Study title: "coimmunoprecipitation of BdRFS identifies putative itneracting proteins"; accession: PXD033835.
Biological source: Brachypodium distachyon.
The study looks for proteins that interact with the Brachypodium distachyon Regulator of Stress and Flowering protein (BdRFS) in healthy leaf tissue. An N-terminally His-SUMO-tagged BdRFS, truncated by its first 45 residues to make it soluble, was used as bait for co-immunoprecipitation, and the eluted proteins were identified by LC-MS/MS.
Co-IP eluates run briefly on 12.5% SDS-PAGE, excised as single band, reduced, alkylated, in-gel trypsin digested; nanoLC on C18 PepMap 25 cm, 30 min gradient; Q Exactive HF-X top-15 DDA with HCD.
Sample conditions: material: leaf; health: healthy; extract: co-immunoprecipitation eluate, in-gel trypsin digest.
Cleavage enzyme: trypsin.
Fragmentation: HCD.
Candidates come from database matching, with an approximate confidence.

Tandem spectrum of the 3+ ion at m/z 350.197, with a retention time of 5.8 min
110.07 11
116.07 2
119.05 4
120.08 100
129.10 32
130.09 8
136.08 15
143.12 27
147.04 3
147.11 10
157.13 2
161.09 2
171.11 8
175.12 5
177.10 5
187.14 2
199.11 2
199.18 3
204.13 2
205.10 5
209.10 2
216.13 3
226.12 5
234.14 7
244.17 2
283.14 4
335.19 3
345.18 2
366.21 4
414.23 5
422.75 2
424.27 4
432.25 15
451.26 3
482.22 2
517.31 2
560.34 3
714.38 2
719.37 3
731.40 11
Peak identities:
147.11  y_1 +K
234.14  y_2 +S
335.19  y_3 +T
432.25  y_4 +P
560.34  y_5 +K
731.40  y_7 +GN
366.21  y_7²⁺
422.75  y_8²⁺ +L
451.26  y_9²⁺ +G
205.10  b_2 +FG
129.10  y_1-H2O
130.09  y_1-NH3
216.13  y_2-H2O
414.23  y_4-H2O
177.10  a_2
143.12  GL-CO internal
171.11  GL internal
199.11  PT internal
120.08  immonium F
ID: FGLGNKPTSK
Est. probability: 99%
Alternative assignments: -
Modifications: none
Molecular formula: C47H77N13O14
Explained intensity: 77%
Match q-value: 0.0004
Protein match: inorganic diphosphatase (LOC100829807, I1IET3)
Residues: 250-259
Protein's organism: Brachypodium distachyon
Observed mass: 1047.569 Da